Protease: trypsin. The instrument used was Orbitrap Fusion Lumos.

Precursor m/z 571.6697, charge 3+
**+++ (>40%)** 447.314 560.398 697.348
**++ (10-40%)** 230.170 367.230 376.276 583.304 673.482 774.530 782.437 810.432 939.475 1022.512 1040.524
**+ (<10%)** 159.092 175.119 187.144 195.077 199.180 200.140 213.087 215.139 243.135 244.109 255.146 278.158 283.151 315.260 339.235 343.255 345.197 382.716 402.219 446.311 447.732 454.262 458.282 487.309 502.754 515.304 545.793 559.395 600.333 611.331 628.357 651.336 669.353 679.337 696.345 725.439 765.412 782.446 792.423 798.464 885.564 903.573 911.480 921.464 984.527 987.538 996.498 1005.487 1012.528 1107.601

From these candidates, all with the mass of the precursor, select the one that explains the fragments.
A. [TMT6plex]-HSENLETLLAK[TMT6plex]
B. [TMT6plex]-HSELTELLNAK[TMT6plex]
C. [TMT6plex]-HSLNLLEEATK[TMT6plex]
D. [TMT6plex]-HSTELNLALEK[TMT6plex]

The answer is A, [TMT6plex]-HSENLETLLAK[TMT6plex].

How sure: 0.99
Interpreted peaks: y1 +K[TMT6plex] at 376.276, y2 +A at 447.314, y3 +L at 560.398, y4 +L at 673.482, y5 +T at 774.530, y6 +E at 903.573, b1 +[TMT6plex]-H at 367.230, b2 +S at 454.262, b3 +E at 583.304, b4 +N at 697.348, b5 +L at 810.432, b6 +E at 939.475, b7 +T at 1040.524, y6-H2O at 885.564, b3-H2O^2+ at 283.151, b4-H2O at 679.337, b5-H2O at 792.423, b6-H2O at 921.464, b7-H2O at 1022.512, a1 at 339.235, a4 at 669.353, a5 at 782.437, a6 at 911.480, a7 at 1012.528, internal TL-CO at 187.144, internal TL at 215.139, internal LE at 243.135, cleaved tag at 230.170